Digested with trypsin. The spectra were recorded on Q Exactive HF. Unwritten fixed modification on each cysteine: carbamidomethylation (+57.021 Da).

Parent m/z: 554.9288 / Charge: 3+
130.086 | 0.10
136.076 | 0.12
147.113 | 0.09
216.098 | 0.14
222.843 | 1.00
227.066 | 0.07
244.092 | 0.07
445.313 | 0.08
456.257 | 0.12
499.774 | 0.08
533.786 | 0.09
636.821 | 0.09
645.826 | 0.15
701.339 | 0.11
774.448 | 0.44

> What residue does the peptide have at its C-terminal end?
Lysine, symbol K.

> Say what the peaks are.
y1 at 147.113, y4 at 445.313, y8 at 774.448, y9++ at 456.257, y10++ at 499.774, y12++ at 645.826, b2 at 244.092, y1-NH3 at 130.086, y12-H2O++ at 636.821, y13-H2O++ at 701.339, b2-NH3 at 227.066, a2 at 216.098, Y immonium at 136.076

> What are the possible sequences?
  NEEEYSHGANSGLKK (very strong, 99%)

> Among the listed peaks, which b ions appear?
b2.